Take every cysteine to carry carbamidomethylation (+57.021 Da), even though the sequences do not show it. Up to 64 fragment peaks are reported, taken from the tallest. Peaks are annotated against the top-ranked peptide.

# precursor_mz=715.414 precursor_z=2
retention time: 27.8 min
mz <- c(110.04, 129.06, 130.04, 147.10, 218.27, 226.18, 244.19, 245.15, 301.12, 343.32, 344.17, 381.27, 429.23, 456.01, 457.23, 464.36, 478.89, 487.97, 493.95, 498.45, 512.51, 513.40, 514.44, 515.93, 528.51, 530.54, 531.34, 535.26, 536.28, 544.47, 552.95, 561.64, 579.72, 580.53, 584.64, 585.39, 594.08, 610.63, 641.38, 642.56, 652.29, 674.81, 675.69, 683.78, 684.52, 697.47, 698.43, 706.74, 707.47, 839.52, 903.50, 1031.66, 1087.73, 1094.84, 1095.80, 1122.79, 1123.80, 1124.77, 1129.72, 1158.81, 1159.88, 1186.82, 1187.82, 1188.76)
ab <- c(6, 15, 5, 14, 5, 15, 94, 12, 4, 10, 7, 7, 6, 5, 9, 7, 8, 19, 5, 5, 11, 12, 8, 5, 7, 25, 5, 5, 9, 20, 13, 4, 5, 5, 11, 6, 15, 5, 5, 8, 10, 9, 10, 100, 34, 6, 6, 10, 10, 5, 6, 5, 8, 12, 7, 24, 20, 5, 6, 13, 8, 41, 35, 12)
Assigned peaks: 129.06 a_1+ or y_1-H2O+, 147.10 y_1+, 226.18 y_2-H2O+, 244.19 y_2+, 343.32 y_3+, 381.27 b_3-NH3+, 487.97 b_9++, 513.40 b_4+, 544.47 b_10++, 584.64 b_5+, 594.08 b_11++, 683.78 b_6+, 706.74 prec-H2O++, 1087.73 b_10+, 1158.81 a_11+, 1186.82 b_11+, 1187.82 b_11+ M+1
Peptide candidates:
#1 RKIDAVGM[Oxidation]SLVPK (tentative)
#2 RKLDAVGM[Oxidation]SLVPK (tentative)
Mass alone cannot separate the I and L versions.
Observed mass: 1428.813 Da

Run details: The biological source of the sample is Toxoplasma gondii. For digestion, trypsin was used. The mass spectrometer was Orbitrap Eclipse. The fragment scans are low resolution (about ±0.5 m/z).